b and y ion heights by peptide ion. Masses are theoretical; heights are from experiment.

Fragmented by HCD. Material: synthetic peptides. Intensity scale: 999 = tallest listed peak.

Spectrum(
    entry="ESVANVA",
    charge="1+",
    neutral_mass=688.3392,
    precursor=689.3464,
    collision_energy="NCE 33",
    data={189.123: (200, "y2"), 217.082: (466, "b2"), 316.150: (999, "b3"), 387.187: (488, "b4"), 501.230: (599, "b5"), 600.299: (533, "b6")}
)

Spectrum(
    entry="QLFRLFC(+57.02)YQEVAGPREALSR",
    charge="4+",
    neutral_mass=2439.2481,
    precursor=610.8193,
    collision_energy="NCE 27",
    data={242.150: (71, "b2"), 443.249: (107, "y8^2"), 478.767: (321, "y9^2"), 528.301: (535, "y10^2"), 545.935: (36, "y14^3"), 592.823: (999, "y11^2"), 656.852: (714, "y12^2"), 684.686: (71, "y17^3"), 733.709: (642, "y18^3"), 738.384: (464, "y13^2"), 771.404: (107, "y19^3"), 818.399: (214, "y14^2"), 948.475: (178, "y16^2")}
)

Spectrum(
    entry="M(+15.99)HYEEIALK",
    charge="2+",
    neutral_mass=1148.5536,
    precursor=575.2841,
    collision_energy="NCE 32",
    data={147.113: (709, "y1"), 260.197: (420, "y2"), 285.102: (679, "b2"), 331.234: (300, "y3"), 353.629: (20, "b5^2"), 410.171: (20, "b6^2"), 444.318: (180, "y4"), 445.689: (40, "b7^2"), 448.165: (250, "b3"), 501.766: (490, "y8^2"), 573.361: (130, "y5"), 577.208: (120, "b4"), 702.403: (330, "y6"), 706.250: (390, "b5"), 819.334: (350, "b6"), 865.467: (999, "y7"), 890.371: (509, "b7"), 1002.525: (140, "y8"), 1003.455: (110, "b8")}
)

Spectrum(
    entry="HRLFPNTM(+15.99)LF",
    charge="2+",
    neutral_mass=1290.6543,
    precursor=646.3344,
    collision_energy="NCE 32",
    data={166.086: (292, "y1"), 279.170: (258, "y2"), 294.167: (191, "b2"), 326.190: (34, "b5^2"), 383.211: (247, "b6^2"), 407.251: (112, "b3"), 426.206: (56, "y3"), 433.735: (999, "b7^2"), 507.253: (618, "b8^2"), 527.253: (22, "y4"), 554.320: (853, "b4"), 563.795: (79, "b9^2"), 651.373: (56, "b5"), 738.349: (146, "y6"), 765.415: (427, "b6"), 866.463: (270, "b7"), 885.417: (22, "y7"), 1013.499: (382, "b8"), 1126.583: (22, "b9"), 1154.603: (22, "y9")}
)

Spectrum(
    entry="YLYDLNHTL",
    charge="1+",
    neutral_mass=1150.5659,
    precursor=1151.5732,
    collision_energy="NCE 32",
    data={277.155: (380, "b2"), 370.208: (999, "y3"), 484.251: (523, "y4"), 555.245: (606, "b4"), 597.336: (214, "y5"), 712.362: (380, "y6"), 875.426: (464, "y7"), 919.431: (630, "b7"), 1020.479: (357, "b8")}
)

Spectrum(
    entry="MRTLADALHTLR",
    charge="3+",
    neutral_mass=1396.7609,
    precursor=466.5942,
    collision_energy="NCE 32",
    data={175.119: (200, "y1"), 263.658: (709, "y4^2"), 287.163: (20, "b5^2"), 288.149: (30, "b2"), 288.203: (120, "y2"), 320.200: (100, "y5^2"), 344.676: (90, "b6^2"), 355.719: (160, "y6^2"), 380.195: (40, "b7^2"), 389.197: (40, "b3"), 389.251: (709, "y3"), 413.233: (20, "y7^2"), 448.751: (20, "y8^2"), 502.281: (90, "b4"), 505.266: (50, "b9^2"), 526.310: (939, "y4"), 555.790: (40, "b10^2"), 573.318: (90, "b5"), 612.332: (10, "b11^2"), 639.394: (140, "y5"), 688.345: (999, "b6"), 710.431: (60, "y6"), 759.382: (699, "b7"), 825.458: (60, "y7"), 872.466: (370, "b8"), 896.495: (30, "y8")}
)

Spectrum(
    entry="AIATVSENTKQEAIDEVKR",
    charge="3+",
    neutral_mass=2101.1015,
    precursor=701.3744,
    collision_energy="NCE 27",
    data={175.119: (50, "y1"), 185.128: (410, "b2"), 256.166: (130, "b3"), 303.214: (10, "y2"), 357.213: (90, "b4"), 380.222: (20, "y6^2"), 402.282: (20, "y3"), 415.740: (20, "y7^2"), 456.282: (30, "b5"), 531.325: (40, "y4"), 544.291: (10, "y9^2"), 608.338: (10, "y10^2"), 636.825: (30, "b12^2"), 646.352: (80, "y5"), 658.862: (20, "y11^2"), 672.356: (40, "b7"), 715.884: (80, "y12^2"), 759.436: (60, "y6"), 780.405: (90, "y13^2"), 823.921: (599, "y14^2"), 830.473: (50, "y7"), 873.455: (320, "y15^2"), 923.979: (390, "y16^2"), 959.516: (999, "y8"), 1087.574: (30, "y9")}
)

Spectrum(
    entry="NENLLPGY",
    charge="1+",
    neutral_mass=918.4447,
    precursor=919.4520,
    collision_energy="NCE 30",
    data={239.103: (20, "y2"), 244.093: (689, "b2"), 336.155: (500, "y3"), 358.136: (999, "b3"), 449.239: (130, "y4"), 471.220: (999, "b4"), 584.304: (190, "b5")}
)

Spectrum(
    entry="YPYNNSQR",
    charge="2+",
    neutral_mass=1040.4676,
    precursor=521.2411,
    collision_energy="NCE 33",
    data={175.119: (60, "y1"), 261.123: (210, "b2"), 303.178: (20, "y2"), 390.210: (70, "y3"), 391.183: (20, "y6^2"), 424.187: (50, "b3"), 439.709: (999, "y7^2"), 504.252: (170, "y4"), 618.295: (649, "y5"), 781.359: (939, "y6"), 878.411: (380, "y7")}
)

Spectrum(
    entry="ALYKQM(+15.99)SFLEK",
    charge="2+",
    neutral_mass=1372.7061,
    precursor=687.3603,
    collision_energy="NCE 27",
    data={147.113: (320, "y1"), 185.128: (220, "b2"), 276.155: (210, "y2"), 348.192: (100, "b3"), 389.239: (130, "y3"), 419.710: (10, "b7^2"), 476.287: (40, "b4"), 493.244: (20, "b8^2"), 513.768: (330, "y8^2"), 536.308: (50, "y4"), 549.786: (50, "b9^2"), 595.300: (999, "y9^2"), 604.345: (100, "b5"), 614.308: (30, "b10^2"), 623.340: (120, "y5"), 651.842: (170, "y10^2"), 751.381: (90, "b6"), 770.375: (140, "y6"), 838.413: (40, "b7"), 898.434: (370, "y7"), 985.481: (100, "b8"), 1026.529: (250, "y8"), 1098.565: (200, "b9"), 1189.592: (200, "y9"), 1227.608: (150, "b10")}
)

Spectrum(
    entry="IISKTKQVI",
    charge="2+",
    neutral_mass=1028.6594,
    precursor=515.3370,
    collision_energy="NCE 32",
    data={132.102: (70, "y1"), 227.175: (340, "b2"), 231.170: (140, "y2"), 400.255: (50, "b7^2"), 402.253: (160, "y7^2"), 449.790: (90, "b8^2"), 458.795: (300, "y8^2"), 487.324: (90, "y4"), 588.372: (170, "y5"), 716.466: (50, "y6"), 799.504: (110, "b7"), 803.499: (999, "y7"), 898.572: (70, "b8"), 916.583: (140, "y8")}
)

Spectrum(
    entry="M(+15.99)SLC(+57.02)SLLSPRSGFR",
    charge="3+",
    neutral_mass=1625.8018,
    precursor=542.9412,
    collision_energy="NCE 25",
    data={175.119: (20, "y1"), 235.075: (210, "b2"), 348.159: (140, "b3"), 360.201: (40, "y6^2"), 403.717: (180, "y7^2"), 460.259: (130, "y8^2"), 508.189: (20, "b4"), 516.801: (90, "y9^2"), 560.317: (519, "y10^2"), 640.332: (999, "y11^2"), 696.874: (599, "y12^2"), 740.390: (260, "y13^2")}
)